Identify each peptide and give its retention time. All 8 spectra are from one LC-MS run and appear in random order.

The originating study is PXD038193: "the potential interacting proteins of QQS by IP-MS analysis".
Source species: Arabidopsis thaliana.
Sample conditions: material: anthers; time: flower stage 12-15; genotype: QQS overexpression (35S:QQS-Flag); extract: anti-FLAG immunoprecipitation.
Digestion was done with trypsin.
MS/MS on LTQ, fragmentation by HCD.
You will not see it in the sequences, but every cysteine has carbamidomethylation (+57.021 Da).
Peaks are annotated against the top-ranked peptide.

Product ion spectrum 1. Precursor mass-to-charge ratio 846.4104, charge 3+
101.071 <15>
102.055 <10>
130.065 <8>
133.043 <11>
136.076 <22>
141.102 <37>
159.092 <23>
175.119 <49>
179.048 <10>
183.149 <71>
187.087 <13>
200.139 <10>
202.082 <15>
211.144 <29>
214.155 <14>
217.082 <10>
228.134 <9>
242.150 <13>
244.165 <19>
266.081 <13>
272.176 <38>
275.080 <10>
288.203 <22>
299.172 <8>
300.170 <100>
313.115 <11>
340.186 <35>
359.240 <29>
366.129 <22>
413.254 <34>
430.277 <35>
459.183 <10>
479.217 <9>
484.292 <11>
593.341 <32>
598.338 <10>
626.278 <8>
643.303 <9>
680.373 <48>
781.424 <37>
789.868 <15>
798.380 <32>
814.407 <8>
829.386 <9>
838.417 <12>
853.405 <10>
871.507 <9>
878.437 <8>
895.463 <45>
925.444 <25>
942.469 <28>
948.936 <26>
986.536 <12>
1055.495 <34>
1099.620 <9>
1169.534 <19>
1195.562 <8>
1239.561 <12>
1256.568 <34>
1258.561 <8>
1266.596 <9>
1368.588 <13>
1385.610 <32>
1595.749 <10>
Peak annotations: {"101.071": "Imm-Q", "102.055": "Imm-E", "133.043": "Imm-C(cam)", "136.076": "Imm-Y", "159.092": "Imm-W", "175.119": "y1", "183.149": "PI-CO internal", "202.082": "NS internal", "211.144": "PI internal", "217.082": "SE internal", "272.176": "a2", "275.080": "NC internal", "288.203": "y2", "299.172": "LAN internal", "300.170": "b2", "340.186": "PIE internal", "359.240": "y3", "413.254": "b3", "430.277": "y4", "459.183": "NSEQ internal", "484.292": "b4", "593.341": "y5", "598.338": "b5", "680.373": "y6", "781.424": "y7", "789.868": "y14-NH3++", "798.380": "y14++", "814.407": "b7", "853.405": "y15-H2O++", "878.437": "y8-NH3", "895.463": "y8", "925.444": "b8-NH3", "942.469": "b8", "1055.495": "y9", "1169.534": "y10", "1256.568": "y11", "1368.588": "y12-NH3", "1385.610": "y12", "1595.749": "y14"}
Possible peptides: {"LWLANSEQPIESNCNTSYAALR": "99%"}
RT (min): 44.7

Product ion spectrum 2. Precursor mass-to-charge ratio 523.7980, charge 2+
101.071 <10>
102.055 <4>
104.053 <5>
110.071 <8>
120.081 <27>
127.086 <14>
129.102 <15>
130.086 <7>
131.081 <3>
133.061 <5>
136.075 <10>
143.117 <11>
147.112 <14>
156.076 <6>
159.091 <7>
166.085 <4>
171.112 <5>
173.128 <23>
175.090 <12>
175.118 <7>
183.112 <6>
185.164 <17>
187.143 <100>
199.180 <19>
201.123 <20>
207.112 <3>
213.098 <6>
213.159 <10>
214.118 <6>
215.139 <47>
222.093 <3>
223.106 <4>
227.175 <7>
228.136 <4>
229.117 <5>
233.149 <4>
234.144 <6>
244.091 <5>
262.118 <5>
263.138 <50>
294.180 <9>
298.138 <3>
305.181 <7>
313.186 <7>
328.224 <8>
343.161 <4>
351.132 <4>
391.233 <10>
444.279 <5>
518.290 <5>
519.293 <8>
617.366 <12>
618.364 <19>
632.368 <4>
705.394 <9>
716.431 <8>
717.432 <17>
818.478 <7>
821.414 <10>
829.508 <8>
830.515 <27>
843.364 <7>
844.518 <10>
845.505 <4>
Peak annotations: {"101.071": "Imm-Q", "102.055": "a1", "120.081": "Imm-F", "129.102": "y1-H2O", "130.086": "y1-NH3", "147.112": "y1", "201.123": "a2", "229.117": "b2", "294.180": "y2", "391.233": "y3", "519.293": "y4", "618.364": "y5", "705.394": "y6", "818.478": "y7"}
Possible peptides: {"EVLSVQPFK": "99%"}
Apparently also in the isolation window: TLLVVNVASK, charge 2, m/z 522.33; its peaks: b2 215.139, y2 234.144, y3 305.181, b3 328.224, y5 518.290, y7 716.431
RT (min): 32.0

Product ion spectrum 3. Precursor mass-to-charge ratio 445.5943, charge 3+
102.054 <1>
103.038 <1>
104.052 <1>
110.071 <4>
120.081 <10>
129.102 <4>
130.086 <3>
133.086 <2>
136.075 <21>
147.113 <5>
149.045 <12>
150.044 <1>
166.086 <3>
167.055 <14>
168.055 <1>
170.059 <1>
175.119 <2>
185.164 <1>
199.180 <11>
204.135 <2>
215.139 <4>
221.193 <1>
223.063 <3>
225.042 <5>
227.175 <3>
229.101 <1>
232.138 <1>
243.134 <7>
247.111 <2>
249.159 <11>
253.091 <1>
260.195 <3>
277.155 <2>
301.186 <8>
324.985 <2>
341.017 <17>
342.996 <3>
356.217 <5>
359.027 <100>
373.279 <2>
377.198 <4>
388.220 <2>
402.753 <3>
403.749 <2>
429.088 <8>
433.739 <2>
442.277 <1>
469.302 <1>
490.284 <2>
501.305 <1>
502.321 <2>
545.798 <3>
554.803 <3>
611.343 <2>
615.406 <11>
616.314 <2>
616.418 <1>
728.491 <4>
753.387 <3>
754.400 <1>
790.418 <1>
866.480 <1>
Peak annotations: {"102.054": "Imm-E", "110.071": "Imm-H", "129.102": "y1-H2O", "130.086": "y1-NH3", "147.113": "y1", "199.180": "a2", "204.135": "y2", "227.175": "b2", "301.186": "y3", "356.217": "b3", "377.198": "y7++", "388.220": "y4", "433.739": "y8++", "469.302": "b4", "490.284": "y9++", "501.305": "y5", "545.798": "y10-H2O++", "554.803": "y10++", "611.343": "y11++", "753.387": "y7", "866.480": "y8"}
Possible peptides: {"LLELLHDLSPGK": "99%"}
RT (min): 48.3

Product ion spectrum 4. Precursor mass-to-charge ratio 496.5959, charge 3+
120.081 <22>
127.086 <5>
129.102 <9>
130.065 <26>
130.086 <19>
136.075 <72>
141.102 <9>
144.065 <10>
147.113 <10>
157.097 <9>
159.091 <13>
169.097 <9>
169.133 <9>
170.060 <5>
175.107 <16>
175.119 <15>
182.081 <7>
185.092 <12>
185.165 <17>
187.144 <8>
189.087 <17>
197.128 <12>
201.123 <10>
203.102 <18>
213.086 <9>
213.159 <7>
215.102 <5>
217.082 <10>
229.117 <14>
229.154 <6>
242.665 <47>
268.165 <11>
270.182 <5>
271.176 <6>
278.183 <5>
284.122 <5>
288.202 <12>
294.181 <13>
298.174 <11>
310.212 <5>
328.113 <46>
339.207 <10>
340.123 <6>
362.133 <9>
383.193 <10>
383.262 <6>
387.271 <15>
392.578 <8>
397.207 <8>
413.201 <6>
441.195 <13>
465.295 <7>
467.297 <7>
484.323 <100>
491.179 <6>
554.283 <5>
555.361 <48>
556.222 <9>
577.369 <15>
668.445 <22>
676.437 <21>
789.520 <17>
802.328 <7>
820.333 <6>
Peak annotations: {"136.075": "Imm-Y", "141.102": "AP-CO internal", "169.097": "AP internal", "169.133": "PV-CO internal", "175.119": "y1", "185.092": "PD-CO internal", "185.165": "VL-CO internal", "189.087": "a2", "197.128": "PV internal", "201.123": "DL-CO internal", "213.086": "PD internal", "213.159": "VL internal", "217.082": "b2", "229.117": "DL internal", "242.665": "y4++", "268.165": "APV internal", "271.176": "y2-NH3", "278.183": "y5++", "288.202": "y2", "310.212": "PVL internal", "328.113": "PDD internal", "362.133": "b3-H2O", "387.271": "y3", "441.195": "PDDL internal", "467.297": "y4-NH3", "484.323": "y4", "491.179": "YPDD internal", "554.283": "PDDLL internal", "555.361": "y5", "668.445": "y6", "802.328": "b7-H2O", "820.333": "b7"}
Possible peptides: {"DTYPDDLLAPVLR": "99%"}
RT (min): 51.1

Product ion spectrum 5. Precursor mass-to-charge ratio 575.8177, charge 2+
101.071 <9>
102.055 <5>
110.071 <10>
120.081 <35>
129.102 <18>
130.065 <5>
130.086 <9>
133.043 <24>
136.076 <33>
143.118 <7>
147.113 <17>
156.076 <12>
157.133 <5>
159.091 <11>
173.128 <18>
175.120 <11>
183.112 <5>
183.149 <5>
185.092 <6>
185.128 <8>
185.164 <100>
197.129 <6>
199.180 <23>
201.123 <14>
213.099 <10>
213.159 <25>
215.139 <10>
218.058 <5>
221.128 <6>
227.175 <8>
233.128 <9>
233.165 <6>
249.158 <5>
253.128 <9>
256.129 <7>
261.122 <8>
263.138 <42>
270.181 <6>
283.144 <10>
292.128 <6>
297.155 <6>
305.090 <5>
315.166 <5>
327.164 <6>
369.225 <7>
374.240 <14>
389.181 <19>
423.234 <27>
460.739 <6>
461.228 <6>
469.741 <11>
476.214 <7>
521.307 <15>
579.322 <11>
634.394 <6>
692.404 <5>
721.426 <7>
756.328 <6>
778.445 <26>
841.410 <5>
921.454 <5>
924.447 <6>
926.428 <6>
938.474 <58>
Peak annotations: {"120.081": "Imm-F", "129.102": "y1-H2O", "130.086": "y1-NH3", "133.043": "Imm-C(cam)", "147.113": "y1", "173.128": "SL-CO internal", "183.112": "SL-H2O internal", "185.164": "a2", "201.123": "SL internal", "213.159": "b2", "218.058": "CG internal", "305.090": "CGS internal", "374.240": "y4", "460.739": "y9-H2O++", "461.228": "y9-NH3++", "469.741": "y9++", "521.307": "y5", "634.394": "y6", "721.426": "y7", "778.445": "y8", "921.454": "y9-NH3", "938.474": "y9"}
Possible peptides: {"VICGSLFGGLK": "99%"}
RT (min): 41.7

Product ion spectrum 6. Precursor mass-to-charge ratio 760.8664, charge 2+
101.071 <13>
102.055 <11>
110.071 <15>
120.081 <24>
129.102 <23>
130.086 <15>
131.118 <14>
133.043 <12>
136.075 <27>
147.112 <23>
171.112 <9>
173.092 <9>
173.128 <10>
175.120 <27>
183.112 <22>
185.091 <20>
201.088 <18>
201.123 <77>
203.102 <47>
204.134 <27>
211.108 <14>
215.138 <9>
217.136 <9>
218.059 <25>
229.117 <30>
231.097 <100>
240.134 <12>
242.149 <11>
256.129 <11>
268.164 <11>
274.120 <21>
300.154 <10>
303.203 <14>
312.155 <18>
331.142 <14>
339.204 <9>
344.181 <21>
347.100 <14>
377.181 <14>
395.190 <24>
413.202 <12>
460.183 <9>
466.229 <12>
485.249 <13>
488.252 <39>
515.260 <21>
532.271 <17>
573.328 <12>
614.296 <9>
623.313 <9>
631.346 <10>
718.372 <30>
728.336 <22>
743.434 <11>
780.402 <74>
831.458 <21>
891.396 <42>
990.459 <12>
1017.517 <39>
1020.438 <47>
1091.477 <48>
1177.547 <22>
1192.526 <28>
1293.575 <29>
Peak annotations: {"102.055": "Imm-E", "129.102": "y1-H2O", "130.086": "y1-NH3", "133.043": "Imm-C(cam)", "147.112": "y1", "203.102": "a2", "204.134": "y2", "231.097": "b2", "300.154": "GEL internal", "303.203": "y3", "331.142": "LCG internal", "344.181": "b3", "347.100": "CGE internal", "460.183": "ELCG internal", "532.271": "y5", "631.346": "y6", "718.372": "y7", "831.458": "y8", "1017.517": "y10", "1177.547": "y11"}
Possible peptides: {"TELCGELSVNDVGK": "99%"}
Apparently also in the isolation window: EVTTAEYNEFYR, charge 2, m/z 761.35; its peaks: y1 175.120, b2 229.117, y3 485.249, y4 614.296, y5 728.336, y6 891.396, y7 1020.438, y8 1091.477, y9 1192.526, y10 1293.575
RT (min): 29.6

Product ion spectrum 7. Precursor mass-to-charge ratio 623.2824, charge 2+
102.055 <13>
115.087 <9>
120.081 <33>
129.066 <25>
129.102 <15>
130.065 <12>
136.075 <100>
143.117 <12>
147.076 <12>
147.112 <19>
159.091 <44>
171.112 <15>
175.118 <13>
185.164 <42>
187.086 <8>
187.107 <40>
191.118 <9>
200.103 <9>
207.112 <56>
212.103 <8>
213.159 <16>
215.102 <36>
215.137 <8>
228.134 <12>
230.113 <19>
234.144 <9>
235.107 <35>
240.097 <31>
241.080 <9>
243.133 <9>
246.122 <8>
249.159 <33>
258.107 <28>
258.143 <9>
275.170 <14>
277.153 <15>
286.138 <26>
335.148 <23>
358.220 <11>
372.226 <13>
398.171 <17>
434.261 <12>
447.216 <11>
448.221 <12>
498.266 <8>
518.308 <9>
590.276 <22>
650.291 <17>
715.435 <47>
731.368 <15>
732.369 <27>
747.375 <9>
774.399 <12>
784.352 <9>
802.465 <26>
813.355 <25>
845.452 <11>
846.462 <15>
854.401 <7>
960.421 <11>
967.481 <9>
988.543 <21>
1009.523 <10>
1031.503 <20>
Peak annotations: {"120.081": "Imm-F", "136.075": "Imm-Y", "175.118": "y1", "187.107": "a2", "215.102": "b2", "258.143": "a3", "286.138": "b3", "335.148": "y2", "398.171": "y6-H2O++", "650.291": "y5", "813.355": "y6", "960.421": "y7"}
Possible peptides: {"DVAFYTVDCR": "99%"}
RT (min): 29.8

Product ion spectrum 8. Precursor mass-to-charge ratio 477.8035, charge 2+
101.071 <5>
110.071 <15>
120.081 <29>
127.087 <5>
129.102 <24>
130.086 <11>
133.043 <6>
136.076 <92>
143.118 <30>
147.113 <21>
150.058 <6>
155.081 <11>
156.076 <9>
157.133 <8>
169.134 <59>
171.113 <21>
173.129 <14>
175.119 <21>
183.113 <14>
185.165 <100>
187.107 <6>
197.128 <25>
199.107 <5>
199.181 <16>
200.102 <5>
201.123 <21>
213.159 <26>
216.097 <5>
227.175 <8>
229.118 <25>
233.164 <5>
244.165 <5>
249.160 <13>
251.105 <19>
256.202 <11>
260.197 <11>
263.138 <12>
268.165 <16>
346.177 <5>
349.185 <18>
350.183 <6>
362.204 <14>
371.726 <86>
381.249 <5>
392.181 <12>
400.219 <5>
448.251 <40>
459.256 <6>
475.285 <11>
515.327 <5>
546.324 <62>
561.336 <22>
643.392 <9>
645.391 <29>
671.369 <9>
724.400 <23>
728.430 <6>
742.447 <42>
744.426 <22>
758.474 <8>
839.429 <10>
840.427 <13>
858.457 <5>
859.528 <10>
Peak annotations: {"129.102": "y1-H2O", "130.086": "y1-NH3", "147.113": "y1", "185.165": "a2", "213.159": "b2", "268.165": "PVA internal", "362.204": "y3", "371.726": "y7++", "381.249": "PVAI internal", "400.219": "AINT internal", "475.285": "y4", "546.324": "y5", "645.391": "y6", "742.447": "y7"}
Possible peptides: {"IVPVAINTK": "99%"}
RT (min): 22.0